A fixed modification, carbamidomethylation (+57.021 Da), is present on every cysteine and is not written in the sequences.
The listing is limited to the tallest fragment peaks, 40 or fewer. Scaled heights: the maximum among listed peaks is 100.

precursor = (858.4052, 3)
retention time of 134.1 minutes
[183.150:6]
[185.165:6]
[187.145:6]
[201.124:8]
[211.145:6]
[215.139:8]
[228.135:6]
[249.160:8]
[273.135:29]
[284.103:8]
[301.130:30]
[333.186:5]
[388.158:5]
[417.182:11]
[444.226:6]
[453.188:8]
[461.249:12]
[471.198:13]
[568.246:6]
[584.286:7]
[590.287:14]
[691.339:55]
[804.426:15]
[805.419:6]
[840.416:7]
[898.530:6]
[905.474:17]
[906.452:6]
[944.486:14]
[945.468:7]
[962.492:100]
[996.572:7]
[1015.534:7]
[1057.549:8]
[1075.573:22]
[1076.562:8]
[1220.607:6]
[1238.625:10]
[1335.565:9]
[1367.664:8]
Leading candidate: NWSTITNM[+15.9949]NGAEYIGTITEQSAR, 0.99
Formula: C108H169N31O40S
Theoretical neutral mass: 2572.1864 Da
Mass error: +2.9 ppm
Cleavages seen: 12 of 22
Protein: SCP2 domain-containing protein (dhs-28, Q21481)
Position in protein: 266-288
Neutral mass: 2572.194 Da
Order not fixed by the main ion series: N1-W2, T4-A11, S21-R23
Annotated peaks: y9+ = 962.49, y6+ = 691.34, b2+ = 301.13, a2+ = 273.14, y10+ = 1075.57, y8+ = 905.47, y7+ = 804.43, y5+ = 590.29, y9-H2O+ = 944.49, b4-H2O+ = 471.20, y4+ = 461.25, y11+ = 1238.63, b12+ = 1335.57, internal TI = 215.14, y12+ = 1367.66, y10-H2O+ = 1057.55, b2-NH3+ = 284.10, y9-NH3+ = 945.47, b5-H2O+ = 584.29, y11-H2O+ = 1220.61, y4-NH3+ = 444.23, internal TI-CO = 187.15, y3+ = 333.19, b3+ = 388.16

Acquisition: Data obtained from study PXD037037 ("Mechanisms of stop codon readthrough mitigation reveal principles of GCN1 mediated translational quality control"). Organisms in this study: Caenorhabditis elegans and Homo sapiens. The enzyme used for digestion was trypsin. The measurements used Q Exactive HF as the mass spectrometer and HCD for fragmentation.